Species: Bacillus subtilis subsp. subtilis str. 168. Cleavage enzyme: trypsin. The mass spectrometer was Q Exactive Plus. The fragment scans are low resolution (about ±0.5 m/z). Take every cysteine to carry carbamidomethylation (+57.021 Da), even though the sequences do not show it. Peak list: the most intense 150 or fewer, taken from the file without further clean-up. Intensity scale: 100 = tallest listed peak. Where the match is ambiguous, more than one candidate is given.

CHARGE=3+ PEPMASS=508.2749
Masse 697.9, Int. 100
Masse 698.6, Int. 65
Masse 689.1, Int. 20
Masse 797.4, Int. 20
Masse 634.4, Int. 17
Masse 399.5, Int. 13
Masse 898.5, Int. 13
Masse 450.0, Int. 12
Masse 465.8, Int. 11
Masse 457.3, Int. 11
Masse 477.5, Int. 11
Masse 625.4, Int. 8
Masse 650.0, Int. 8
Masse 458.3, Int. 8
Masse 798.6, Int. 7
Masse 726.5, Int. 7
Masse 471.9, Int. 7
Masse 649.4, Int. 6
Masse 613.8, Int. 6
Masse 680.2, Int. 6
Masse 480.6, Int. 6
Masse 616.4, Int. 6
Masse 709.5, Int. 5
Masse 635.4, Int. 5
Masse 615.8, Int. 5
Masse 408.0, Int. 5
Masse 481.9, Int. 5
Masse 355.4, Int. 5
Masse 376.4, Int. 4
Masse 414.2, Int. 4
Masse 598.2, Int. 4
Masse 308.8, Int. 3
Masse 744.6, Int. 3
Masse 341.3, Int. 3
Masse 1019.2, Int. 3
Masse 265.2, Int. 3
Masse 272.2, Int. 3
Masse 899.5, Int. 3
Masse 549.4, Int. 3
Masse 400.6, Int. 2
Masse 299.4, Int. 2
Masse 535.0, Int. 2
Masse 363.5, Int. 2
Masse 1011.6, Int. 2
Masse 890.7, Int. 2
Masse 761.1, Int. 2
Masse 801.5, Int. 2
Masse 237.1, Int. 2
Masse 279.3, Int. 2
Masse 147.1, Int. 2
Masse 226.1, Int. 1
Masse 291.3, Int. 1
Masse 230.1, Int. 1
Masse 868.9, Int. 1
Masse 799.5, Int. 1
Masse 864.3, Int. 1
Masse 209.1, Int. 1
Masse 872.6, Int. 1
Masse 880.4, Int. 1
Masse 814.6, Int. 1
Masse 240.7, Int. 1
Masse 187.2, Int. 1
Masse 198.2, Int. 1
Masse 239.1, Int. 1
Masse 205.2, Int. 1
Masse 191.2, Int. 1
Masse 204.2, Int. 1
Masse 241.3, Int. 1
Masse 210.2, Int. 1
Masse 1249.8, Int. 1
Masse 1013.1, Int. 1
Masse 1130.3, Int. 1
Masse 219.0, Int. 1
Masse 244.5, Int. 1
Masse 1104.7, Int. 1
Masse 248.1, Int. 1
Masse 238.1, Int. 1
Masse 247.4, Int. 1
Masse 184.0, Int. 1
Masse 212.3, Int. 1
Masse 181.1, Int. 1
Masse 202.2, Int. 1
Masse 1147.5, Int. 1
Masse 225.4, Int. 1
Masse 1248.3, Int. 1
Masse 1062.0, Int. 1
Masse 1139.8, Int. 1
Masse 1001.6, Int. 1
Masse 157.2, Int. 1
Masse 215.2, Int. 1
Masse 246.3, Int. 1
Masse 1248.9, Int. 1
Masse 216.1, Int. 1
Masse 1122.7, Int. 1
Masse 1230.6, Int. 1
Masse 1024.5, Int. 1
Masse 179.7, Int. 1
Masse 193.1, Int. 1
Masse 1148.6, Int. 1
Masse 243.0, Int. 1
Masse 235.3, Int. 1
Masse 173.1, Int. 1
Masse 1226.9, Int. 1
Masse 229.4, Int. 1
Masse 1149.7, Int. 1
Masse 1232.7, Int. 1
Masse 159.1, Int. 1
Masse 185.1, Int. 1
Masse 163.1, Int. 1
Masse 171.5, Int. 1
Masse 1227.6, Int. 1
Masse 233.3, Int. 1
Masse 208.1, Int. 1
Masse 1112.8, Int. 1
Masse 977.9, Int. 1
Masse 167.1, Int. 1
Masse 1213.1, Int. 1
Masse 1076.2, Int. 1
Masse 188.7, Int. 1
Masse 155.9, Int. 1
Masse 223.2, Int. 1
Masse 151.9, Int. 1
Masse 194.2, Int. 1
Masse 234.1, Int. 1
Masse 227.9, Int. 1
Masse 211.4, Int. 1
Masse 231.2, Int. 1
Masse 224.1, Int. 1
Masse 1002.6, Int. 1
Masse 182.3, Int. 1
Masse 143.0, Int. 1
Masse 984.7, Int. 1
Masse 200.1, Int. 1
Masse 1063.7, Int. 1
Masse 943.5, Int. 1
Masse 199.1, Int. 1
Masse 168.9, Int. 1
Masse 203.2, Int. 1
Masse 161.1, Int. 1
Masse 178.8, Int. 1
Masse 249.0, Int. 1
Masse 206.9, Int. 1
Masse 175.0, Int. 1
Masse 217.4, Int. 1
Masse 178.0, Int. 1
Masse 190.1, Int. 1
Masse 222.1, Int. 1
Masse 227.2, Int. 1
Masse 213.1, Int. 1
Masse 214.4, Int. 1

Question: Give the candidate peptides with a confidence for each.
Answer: KPASQLTYEETKK
P(correct): 99%

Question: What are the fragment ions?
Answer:
376.4  y3
399.5  y6^2
450.0  y7^2
465.8  y12^3
613.8  y10^2
615.8  b11-H2O^2
625.4  b6
634.4  y5
635.4  y5 M+1
649.4  y11^2
689.1  b12^2 or y12-H2O^2
697.9  y12^2
726.5  b7
797.4  y6
798.6  y6 M+1
898.5  y7
899.5  y7 M+1
1011.6  y8

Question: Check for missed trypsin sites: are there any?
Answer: Missed sites: 1, after K12.

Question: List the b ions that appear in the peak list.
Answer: b6 and b7.